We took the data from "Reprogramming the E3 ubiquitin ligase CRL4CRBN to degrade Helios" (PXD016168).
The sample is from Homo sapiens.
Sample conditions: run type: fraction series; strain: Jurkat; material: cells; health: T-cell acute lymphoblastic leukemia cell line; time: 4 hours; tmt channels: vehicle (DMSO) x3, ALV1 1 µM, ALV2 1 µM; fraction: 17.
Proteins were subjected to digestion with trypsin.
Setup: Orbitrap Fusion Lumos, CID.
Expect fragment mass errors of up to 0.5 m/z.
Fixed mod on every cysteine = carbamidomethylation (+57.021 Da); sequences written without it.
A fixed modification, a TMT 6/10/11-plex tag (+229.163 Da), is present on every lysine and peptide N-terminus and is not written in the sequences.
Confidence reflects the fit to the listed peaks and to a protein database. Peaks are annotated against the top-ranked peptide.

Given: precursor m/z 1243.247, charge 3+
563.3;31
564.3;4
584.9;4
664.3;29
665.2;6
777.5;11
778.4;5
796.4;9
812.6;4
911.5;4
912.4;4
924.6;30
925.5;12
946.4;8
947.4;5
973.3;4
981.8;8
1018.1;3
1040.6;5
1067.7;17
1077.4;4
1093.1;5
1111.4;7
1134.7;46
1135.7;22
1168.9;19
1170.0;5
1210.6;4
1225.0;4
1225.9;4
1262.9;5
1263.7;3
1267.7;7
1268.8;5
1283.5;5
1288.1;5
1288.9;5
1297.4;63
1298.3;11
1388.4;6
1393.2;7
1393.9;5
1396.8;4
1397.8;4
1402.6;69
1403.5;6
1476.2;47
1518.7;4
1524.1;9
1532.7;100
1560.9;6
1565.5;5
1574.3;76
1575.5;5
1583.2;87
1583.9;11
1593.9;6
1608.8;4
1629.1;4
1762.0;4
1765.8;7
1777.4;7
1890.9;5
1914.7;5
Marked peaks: {"563.3": "y4", "564.3": "y4 isotope", "664.3": "y5", "665.2": "y5 isotope", "777.5": "y6", "778.4": "y6 isotope", "812.6": "b5", "911.5": "b6", "924.6": "y7", "925.5": "y7 isotope", "1040.6": "b7", "1067.7": "b17++", "1134.7": "y9", "1135.7": "y9 isotope", "1168.9": "b19++", "1262.9": "y10", "1263.7": "y10 isotope", "1297.4": "b21++", "1397.8": "b10", "1402.6": "b23++", "1476.2": "b24++", "1524.1": "b25-H2O++", "1532.7": "b25++", "1574.3": "b26-H2O++", "1583.2": "b26++", "1593.9": "y13", "1765.8": "y15", "1777.4": "b29++"}
Candidates:
1. HAQFVVEQ(deam)VESYDEAGDSDEQPIFLTPCMR | 0.80
2. HAQ(deam)FVVEQVESYDEAGDSDEQPIFLTPCMR | 0.05
Protein: DNA (cytosine-5)-methyltransferase 1 (DNMT1, P26358); Protein positions: 553-582; Organism: Homo sapiens